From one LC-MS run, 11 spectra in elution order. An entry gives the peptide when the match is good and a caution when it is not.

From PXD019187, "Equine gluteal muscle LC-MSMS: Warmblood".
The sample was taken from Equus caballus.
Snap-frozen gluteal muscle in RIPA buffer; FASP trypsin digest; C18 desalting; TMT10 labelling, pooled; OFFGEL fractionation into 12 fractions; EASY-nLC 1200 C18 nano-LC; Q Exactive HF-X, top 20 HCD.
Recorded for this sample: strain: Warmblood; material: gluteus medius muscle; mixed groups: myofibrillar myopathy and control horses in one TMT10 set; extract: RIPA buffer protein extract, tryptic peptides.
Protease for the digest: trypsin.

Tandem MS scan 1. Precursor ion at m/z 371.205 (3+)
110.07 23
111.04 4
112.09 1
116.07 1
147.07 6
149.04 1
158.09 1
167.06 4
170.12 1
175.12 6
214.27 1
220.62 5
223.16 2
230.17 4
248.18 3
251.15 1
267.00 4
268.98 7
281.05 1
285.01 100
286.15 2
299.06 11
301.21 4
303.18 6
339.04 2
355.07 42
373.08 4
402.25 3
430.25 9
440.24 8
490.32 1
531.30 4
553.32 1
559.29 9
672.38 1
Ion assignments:
175.12 → y1 +R
303.18 → y2 +Q
440.24 → y3 +H
220.62 → y3++
553.32 → y4 +L
301.21 → b1 +[TMT6plex]-A
430.25 → b2 +E
559.29 → b3 +E
672.38 → b4 +L
158.09 → y1-NH3
286.15 → y2-NH3
402.25 → a2
531.30 → a3
110.07 → imm H
112.09 → imm R-NH3
230.17 → whole tag
Proposed peptide: [TMT6plex]-AEELHQR, 0.99

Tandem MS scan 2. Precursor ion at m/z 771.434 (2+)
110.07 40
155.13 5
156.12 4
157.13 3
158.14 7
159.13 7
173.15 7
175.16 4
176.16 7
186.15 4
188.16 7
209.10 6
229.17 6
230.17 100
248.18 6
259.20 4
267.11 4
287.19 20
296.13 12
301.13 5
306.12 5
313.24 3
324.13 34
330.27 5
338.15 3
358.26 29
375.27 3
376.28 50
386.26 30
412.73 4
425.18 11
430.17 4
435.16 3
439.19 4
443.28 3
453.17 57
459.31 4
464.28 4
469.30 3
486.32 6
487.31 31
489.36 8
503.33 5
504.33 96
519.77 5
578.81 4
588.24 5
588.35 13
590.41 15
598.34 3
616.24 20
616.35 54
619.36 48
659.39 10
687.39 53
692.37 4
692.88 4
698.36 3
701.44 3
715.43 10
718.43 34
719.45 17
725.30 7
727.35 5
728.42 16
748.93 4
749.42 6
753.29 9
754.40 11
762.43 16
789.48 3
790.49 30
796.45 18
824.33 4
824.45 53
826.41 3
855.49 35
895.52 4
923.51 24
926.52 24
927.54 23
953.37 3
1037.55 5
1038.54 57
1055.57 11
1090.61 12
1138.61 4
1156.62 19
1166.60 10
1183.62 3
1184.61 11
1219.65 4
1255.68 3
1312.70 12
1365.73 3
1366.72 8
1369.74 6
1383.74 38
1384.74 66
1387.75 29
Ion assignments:
376.28 → y1 +K[TMT6plex]
489.36 → y2 +I
590.41 → y3 +T
358.26 → y1-H2O
762.43 → p-H2O++
110.07 → imm H
230.17 → whole tag
Proposed peptide: [TMT6plex]-ETEEHPTIK[TMT6plex], 0.75 or something unlisted, 0.25

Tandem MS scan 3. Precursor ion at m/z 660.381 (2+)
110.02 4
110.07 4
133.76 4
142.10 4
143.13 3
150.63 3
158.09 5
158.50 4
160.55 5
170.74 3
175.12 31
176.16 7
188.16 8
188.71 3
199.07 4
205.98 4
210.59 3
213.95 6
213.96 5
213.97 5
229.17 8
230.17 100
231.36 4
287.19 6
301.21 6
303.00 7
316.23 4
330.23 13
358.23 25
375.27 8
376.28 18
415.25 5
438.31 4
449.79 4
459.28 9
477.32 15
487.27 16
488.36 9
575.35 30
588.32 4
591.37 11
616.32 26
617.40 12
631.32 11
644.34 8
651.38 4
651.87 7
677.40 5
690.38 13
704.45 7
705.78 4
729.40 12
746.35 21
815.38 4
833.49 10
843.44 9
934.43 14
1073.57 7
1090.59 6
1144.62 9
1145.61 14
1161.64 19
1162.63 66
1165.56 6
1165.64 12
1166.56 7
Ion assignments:
376.28 → y1 +K[TMT6plex]
477.32 → y2 +T
591.37 → y3 +N
704.45 → y4 +L
833.49 → y5 +E
358.23 → b1 +[TMT6plex]-Q
487.27 → b2 +E
616.32 → b3 +E
729.40 → b4 +L
843.44 → b5 +N
330.23 → a1
459.28 → a2
588.32 → a3
651.38 → p-H2O++
651.87 → p-NH3++
230.17 → whole tag
Proposed peptide: [TMT6plex]-QEELNTK[TMT6plex], 0.99
Another precursor seems to contribute: [TMT6plex]-GAGTDDSTLVR, 2+, precursor 660.85. Ions: y1 175.12, b3 415.25, y5 575.35, b5 631.32, y6 690.38, b6 746.35, b8 934.43

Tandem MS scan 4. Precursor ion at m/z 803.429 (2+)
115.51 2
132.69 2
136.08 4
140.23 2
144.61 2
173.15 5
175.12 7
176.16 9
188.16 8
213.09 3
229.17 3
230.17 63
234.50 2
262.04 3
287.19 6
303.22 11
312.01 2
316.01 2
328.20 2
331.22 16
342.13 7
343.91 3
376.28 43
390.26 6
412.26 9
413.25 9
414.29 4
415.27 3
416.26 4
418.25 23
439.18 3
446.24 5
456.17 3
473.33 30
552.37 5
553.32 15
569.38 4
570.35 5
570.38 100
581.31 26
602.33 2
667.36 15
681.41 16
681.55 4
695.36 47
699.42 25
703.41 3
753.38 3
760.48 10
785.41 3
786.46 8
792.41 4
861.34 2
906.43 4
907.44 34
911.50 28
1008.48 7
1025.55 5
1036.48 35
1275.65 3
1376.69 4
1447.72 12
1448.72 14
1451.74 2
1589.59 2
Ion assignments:
376.28 → y1 +K[TMT6plex]
473.33 → y2 +P
570.38 → y3 +P
699.42 → y4 +E
911.50 → y6 +PD
1025.55 → y7 +N
1275.65 → y9 +SY
331.22 → b1 +[TMT6plex]-T
418.25 → b2 +S
581.31 → b3 +Y
695.36 → b4 +N
792.41 → b5 +P
907.44 → b6 +D
1036.48 → b7 +E
552.37 → y3-H2O
681.41 → y4-H2O
303.22 → a1
390.26 → a2
553.32 → a3
667.36 → a4
1008.48 → a7
213.09 → int. PD
342.13 → int. PDE
439.18 → int. PDEP
456.17 → int. NPDE
136.08 → imm Y
230.17 → whole tag
Proposed peptide: [TMT6plex]-TSYNPDEPPK[TMT6plex], 0.99

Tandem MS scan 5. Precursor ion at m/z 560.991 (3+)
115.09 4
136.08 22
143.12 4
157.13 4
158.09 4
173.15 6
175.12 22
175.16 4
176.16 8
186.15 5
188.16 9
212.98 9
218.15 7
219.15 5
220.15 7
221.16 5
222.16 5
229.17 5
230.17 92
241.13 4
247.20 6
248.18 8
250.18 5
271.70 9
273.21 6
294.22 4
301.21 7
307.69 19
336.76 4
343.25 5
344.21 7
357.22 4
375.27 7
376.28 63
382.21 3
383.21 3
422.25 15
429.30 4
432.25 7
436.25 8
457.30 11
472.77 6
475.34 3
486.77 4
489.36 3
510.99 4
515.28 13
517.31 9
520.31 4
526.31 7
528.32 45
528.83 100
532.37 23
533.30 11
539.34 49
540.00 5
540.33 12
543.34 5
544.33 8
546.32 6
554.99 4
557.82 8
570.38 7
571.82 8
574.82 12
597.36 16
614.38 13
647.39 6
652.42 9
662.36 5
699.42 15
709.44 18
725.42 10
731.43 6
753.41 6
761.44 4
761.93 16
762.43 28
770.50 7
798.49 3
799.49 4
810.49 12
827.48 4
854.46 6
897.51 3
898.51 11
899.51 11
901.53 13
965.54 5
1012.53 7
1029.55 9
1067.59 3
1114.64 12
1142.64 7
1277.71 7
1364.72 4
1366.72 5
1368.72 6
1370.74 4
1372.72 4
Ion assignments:
376.28 → y1 +K[TMT6plex]
539.34 → y2 +Y
652.42 → y3 +L
709.44 → y4 +G
810.49 → y5 +T
1067.59 → y7 +QE
343.25 → b1 +[TMT6plex]-L
250.18 → b2++ +R
614.38 → b3 +D
307.69 → b3++
436.25 → b5++ +QE
486.77 → b6++ +T
1029.55 → b7 +G
515.28 → b7++
1142.64 → b8 +L
571.82 → b8++
597.36 → b3-NH3
725.42 → b4-NH3
854.46 → b5-NH3
1012.53 → b7-NH3
1114.64 → a8
554.99 → p-H2O+++
136.08 → imm Y
230.17 → whole tag
540.33 → y2 M+1
Proposed peptide: [TMT6plex]-LRDQETGLYK[TMT6plex], 0.99

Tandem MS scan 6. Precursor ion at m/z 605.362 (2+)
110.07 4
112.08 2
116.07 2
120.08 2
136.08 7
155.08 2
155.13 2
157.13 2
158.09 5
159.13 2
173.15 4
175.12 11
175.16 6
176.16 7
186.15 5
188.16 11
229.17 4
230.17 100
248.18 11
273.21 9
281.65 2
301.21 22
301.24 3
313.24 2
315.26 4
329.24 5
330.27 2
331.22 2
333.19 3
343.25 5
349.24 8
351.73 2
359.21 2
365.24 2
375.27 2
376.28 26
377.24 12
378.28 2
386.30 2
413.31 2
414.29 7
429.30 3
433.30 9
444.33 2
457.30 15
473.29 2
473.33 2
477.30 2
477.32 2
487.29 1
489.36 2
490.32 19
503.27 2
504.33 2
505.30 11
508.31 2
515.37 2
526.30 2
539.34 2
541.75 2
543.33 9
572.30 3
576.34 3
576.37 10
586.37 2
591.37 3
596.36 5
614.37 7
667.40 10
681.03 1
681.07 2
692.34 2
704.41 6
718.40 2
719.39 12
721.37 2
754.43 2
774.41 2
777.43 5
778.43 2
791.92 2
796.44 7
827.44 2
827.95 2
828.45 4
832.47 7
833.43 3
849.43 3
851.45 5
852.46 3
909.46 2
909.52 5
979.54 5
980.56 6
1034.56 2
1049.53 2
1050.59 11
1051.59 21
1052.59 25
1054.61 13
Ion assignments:
376.28 → y1 +K[TMT6plex]
433.30 → y2 +G
596.36 → y3 +Y
667.40 → y4 +A
796.44 → y5 +E
909.52 → y6 +I
301.21 → b1 +[TMT6plex]-A
414.29 → b2 +I
543.33 → b3 +E
614.37 → b4 +A
777.43 → b5 +Y
778.43 → y5-H2O
273.21 → a1
386.30 → a2
586.37 → a4
136.08 → imm Y
230.17 → whole tag
Proposed peptide: [TMT6plex]-AIEAYGK[TMT6plex], 0.99

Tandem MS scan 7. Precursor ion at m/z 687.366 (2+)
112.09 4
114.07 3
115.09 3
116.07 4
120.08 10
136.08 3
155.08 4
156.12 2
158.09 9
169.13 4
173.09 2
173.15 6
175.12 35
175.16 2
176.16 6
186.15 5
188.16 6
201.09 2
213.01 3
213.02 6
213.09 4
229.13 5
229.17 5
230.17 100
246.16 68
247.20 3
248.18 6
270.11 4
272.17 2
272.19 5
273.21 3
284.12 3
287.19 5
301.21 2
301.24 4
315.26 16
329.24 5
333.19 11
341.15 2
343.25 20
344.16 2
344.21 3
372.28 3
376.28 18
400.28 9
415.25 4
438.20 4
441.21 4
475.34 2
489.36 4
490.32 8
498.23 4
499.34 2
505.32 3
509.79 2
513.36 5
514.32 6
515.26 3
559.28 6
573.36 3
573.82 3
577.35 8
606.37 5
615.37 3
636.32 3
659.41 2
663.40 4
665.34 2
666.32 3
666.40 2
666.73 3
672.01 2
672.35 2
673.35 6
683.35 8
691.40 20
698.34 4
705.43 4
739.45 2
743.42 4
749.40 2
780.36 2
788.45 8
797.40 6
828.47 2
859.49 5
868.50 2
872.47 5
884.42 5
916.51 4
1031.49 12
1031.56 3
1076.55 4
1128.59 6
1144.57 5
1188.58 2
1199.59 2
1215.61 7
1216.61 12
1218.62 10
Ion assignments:
175.12 → y1 +R
246.16 → y2 +A
515.26 → y5 +GPD
683.35 → y7 +PA
884.42 → y9 +SN
1031.49 → y10 +F
343.25 → b1 +[TMT6plex]-I
490.32 → b2 +F
577.35 → b3 +S
691.40 → b4 +N
788.45 → b5 +P
859.49 → b6 +A
916.51 → b7 +G
1128.59 → b9 +PD
158.09 → y1-NH3
229.13 → y2-NH3
344.16 → y3-NH3
441.21 → y4-NH3
498.23 → y5-NH3
665.34 → y7-H2O
666.32 → y7-NH3
780.36 → y8-NH3
315.26 → a1
663.40 → a4
155.08 → int. GP
213.09 → int. PD
270.11 → int. GPD
284.12 → int. PDA
341.15 → int. AGPD
438.20 → int. PAGPD
112.09 → imm R-NH3
120.08 → imm F
230.17 → whole tag
Proposed peptide: [TMT6plex]-IFSNPAGPDAR, 0.99
Another precursor seems to contribute: [TMT6plex]-YNELSYK[TMT6plex], 2+, precursor 687.88. Ions: y1 376.28, b3 636.32, y4 739.45, b4 749.40, y5 868.50

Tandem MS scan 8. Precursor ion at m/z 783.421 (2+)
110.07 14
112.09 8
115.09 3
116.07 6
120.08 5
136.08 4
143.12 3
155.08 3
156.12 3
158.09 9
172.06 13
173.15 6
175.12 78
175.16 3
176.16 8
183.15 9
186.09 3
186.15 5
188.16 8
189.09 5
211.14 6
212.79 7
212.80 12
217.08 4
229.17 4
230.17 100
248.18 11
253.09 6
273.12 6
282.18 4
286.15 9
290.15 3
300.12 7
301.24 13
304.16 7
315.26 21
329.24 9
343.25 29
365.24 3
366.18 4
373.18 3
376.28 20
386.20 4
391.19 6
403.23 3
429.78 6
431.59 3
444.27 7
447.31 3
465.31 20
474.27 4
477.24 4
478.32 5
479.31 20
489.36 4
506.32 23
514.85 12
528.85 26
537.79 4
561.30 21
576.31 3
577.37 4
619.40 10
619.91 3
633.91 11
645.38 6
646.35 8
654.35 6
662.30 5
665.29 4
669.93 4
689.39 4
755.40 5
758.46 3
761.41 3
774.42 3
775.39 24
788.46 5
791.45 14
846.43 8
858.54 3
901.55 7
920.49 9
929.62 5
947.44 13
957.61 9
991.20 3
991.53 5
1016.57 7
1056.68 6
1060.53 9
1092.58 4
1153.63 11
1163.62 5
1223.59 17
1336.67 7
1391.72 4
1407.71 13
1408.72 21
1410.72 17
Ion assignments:
175.12 → y1 +R
290.15 → y2 +D
403.23 → y3 +L
474.27 → y4 +A
646.35 → y6 +AT
775.39 → y7 +E
947.44 → y9 +GD
1060.53 → y10 +I
1223.59 → y11 +Y
343.25 → b1 +[TMT6plex]-L
506.32 → b2 +Y
619.40 → b3 +I
791.45 → b5 +GD
920.49 → b6 +E
991.53 → b7 +A
1092.58 → b8 +T
1163.62 → b9 +A
1391.72 → b11 +LD
158.09 → y1-NH3
273.12 → y2-NH3
386.20 → y3-NH3
315.26 → a1
478.32 → a2
774.42 → p-H2O++
112.09 → imm R-NH3
136.08 → imm Y
230.17 → whole tag
Proposed peptide: [TMT6plex]-LYIGDEATALDR, 0.99

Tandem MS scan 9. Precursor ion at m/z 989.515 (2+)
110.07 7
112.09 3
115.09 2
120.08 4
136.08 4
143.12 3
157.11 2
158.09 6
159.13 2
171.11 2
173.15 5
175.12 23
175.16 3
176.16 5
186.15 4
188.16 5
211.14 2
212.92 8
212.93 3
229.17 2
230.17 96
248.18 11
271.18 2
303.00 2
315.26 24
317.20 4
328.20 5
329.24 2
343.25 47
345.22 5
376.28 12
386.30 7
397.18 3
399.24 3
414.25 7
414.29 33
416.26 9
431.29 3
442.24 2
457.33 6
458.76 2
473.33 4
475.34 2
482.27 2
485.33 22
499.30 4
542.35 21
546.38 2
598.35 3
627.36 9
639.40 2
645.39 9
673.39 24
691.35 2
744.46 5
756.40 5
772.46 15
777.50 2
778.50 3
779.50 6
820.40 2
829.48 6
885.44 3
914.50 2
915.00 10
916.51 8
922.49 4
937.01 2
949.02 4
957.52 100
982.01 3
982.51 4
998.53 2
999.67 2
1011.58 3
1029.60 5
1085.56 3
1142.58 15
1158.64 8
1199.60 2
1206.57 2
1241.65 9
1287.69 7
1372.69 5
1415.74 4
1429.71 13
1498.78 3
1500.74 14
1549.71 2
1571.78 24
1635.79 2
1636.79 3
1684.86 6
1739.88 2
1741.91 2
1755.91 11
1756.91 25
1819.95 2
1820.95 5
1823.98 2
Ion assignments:
175.12 → y1 +R
345.22 → y3 +GL
416.26 → y4 +A
691.35 → y6 +QM[Oxidation]
820.40 → y7 +E
1206.57 → y11
1635.79 → y16
343.25 → b1 +[TMT6plex]-L
414.29 → b2 +A
485.33 → b3 +A
542.35 → b4 +G
673.39 → b5 +M
772.46 → b6 +V
829.48 → b7 +G
916.51 → b8 +S
1029.60 → b9 +L
1158.64 → b10 +E
1287.69 → b11 +E
1415.74 → b12 +Q
157.11 → y1-H2O
158.09 → y1-NH3
271.18 → y2-NH3
328.20 → y3-NH3
399.24 → y4-NH3
499.30 → y5-CH4SO
627.36 → y6-CH4SO
756.40 → y7-CH4SO
885.44 → y8-CH4SO
998.53 → y9-CH4SO
1085.56 → y10-CH4SO
1142.58 → y11-CH4SO
1241.65 → y12-CH4SO
1372.69 → y13-CH4SO
1429.71 → y14-CH4SO
1500.74 → y15-CH4SO
1571.78 → y16-CH4SO
1011.58 → b9-H2O
1498.78 → b13-CH4SO
315.26 → a1
386.30 → a2
457.33 → a3
645.39 → a5
744.46 → a6
957.52 → p-CH4SO++
112.09 → imm R-NH3
230.17 → whole tag
1636.79 → y16 M+1
Proposed peptide: [TMT6plex]-LAAGMVGSLEEQM[Oxidation]AGLR, 0.99

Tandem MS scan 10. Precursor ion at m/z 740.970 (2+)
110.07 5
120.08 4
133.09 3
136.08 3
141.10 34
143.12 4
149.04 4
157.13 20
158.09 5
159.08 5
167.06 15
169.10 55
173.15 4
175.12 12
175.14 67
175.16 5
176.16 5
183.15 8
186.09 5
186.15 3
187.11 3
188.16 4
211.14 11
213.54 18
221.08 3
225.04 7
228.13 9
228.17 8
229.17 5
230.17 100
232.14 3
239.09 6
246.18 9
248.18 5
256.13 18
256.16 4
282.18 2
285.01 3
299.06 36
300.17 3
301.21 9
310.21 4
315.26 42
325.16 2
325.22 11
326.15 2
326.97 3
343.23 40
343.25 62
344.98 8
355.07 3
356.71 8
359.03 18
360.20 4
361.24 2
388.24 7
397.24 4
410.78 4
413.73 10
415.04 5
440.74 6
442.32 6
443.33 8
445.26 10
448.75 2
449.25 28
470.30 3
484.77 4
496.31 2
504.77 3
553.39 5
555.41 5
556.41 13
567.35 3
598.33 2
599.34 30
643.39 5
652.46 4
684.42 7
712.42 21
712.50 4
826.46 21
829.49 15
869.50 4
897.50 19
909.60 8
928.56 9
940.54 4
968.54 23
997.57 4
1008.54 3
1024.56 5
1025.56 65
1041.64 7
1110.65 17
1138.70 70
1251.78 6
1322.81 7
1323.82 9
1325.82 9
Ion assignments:
175.12 → y1 +R
232.14 → y2 +G
360.20 → y3 +Q
643.39 → y6 +ALV
829.49 → y8 +SV
928.56 → y9 +V
1041.64 → y10 +L
1138.70 → y11 +P
343.25 → b1 +[TMT6plex]-L
553.39 → b3 +PL
652.46 → b4 +V
909.60 → b7 +SVA
158.09 → y1-NH3
315.26 → a1
310.21 → int. PLV
397.24 → int. PLVS
496.31 → int. PLVSV
567.35 → int. PLVSVA
230.17 → whole tag
Proposed peptide: [TMT6plex]-LPLVSVALVQGR, 0.99

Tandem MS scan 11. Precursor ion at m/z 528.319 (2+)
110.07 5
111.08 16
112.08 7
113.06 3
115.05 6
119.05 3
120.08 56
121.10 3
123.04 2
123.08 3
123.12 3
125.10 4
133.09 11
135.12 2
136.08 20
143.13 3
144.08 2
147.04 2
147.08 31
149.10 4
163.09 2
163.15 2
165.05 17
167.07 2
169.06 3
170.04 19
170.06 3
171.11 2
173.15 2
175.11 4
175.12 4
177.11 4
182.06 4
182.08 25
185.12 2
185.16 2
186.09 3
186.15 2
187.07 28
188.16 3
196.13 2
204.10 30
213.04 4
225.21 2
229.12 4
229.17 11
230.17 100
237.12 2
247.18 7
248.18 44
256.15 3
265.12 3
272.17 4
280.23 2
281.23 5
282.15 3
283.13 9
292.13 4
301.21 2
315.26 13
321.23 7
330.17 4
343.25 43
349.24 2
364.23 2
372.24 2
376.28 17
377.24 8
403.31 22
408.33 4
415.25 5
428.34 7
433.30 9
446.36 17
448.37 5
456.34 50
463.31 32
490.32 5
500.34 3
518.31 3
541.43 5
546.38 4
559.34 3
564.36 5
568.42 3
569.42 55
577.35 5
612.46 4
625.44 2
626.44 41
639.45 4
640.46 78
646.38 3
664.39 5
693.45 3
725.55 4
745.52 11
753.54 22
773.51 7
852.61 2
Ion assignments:
182.08 → y1 +Y
283.13 → y2 +T
343.25 → b1 +[TMT6plex]-I
456.34 → b2 +I
569.42 → b3 +L
626.44 → b4 +G
773.51 → b5 +F
265.12 → y2-H2O
315.26 → a1
428.34 → a2
541.43 → a3
745.52 → a5
120.08 → imm F
136.08 → imm Y
230.17 → whole tag
Proposed peptide: [TMT6plex]-IILGFTY, 0.99